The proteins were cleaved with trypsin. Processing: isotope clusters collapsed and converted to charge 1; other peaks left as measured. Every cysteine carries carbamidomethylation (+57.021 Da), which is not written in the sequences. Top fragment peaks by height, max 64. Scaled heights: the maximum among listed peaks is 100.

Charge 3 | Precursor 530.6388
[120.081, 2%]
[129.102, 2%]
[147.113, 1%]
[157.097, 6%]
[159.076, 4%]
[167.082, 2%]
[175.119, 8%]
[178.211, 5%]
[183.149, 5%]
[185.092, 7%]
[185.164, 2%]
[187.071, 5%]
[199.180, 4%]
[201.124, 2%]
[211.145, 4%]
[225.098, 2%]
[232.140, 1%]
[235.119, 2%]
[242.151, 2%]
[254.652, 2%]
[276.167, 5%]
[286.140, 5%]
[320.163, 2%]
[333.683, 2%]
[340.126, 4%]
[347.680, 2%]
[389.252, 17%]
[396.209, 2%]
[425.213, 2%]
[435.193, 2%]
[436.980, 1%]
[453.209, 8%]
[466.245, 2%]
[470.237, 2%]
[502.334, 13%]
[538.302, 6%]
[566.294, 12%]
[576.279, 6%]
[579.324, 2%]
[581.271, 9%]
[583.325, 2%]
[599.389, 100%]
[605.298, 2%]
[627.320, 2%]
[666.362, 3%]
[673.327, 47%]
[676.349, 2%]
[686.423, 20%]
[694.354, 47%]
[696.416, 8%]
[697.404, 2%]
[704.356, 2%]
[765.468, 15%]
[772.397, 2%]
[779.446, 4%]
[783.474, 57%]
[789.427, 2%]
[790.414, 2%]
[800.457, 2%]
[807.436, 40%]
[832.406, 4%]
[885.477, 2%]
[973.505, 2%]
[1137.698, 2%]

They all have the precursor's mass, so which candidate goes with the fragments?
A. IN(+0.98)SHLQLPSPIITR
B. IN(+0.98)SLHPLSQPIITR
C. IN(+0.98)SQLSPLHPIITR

It is A, IN(+0.98)SHLQLPSPIITR.

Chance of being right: 95%
Assigned peaks: 157.097 int PS-CO; 167.082 int PS-H2O; 175.119 y1; 183.149 int LP-CO; 185.092 int PS; 201.124 a2; 211.145 int LP; 225.098 int SH; 242.151 int LQ; 276.167 y2; 340.126 int N(+0.98)SH; 347.680 b6++; 389.252 y3; 425.213 a4; 453.209 b4; 466.245 int SHLQ; 502.334 y4; 538.302 a5; 566.294 b5; 599.389 y5; 666.362 a6; 676.349 b6-H2O; 686.423 y6; 694.354 b6; 765.468 y7-H2O; 779.446 a7; 783.474 y7; 789.427 b7-H2O; 790.414 b7-NH3; 807.436 b7; 973.505 b9-H2O; 1137.698 y10